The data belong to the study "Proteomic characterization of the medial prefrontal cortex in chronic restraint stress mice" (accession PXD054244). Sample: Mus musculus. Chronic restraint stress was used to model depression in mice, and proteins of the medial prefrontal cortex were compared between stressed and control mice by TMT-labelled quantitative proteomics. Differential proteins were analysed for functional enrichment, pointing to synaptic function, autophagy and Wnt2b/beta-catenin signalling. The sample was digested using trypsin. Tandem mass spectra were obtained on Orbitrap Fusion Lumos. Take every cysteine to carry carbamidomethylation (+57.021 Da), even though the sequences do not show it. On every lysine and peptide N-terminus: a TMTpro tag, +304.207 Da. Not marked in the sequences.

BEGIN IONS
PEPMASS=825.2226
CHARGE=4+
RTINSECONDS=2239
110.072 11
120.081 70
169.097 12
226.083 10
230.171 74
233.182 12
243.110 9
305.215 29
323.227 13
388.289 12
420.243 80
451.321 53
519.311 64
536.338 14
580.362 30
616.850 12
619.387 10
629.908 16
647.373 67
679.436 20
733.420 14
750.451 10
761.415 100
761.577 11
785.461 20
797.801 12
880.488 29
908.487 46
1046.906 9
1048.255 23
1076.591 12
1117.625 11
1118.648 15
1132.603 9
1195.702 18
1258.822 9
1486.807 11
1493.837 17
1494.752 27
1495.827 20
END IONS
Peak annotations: 451.321 is y1 | 580.362 is y2 | 679.436 is y3 | 1258.822 is y5 | 629.908 is y5++ | 1195.702 is y13++ | 420.243 is b1 | 519.311 is b2 | 647.373 is b3 | 761.415 is b4 | 908.487 is b5 | 1076.591 is b7 | 619.387 is a3 | 733.420 is a4 | 880.488 is a5 | 169.097 is int. PA | 243.110 is int. QN | 120.081 is imm(F) | 305.215 is cleaved tag
Rank 1: DVQNFPAATDEKDKFVEK
Confidence in the match: 99%
Could also be: nothing close
Chemical formula: C124[13C]28H241N27[15N]8O44; Monoisotopic mass: 3296.8399 Da; Matched intensity: 66%; Bonds covered: 10 of 17; Species: Mus musculus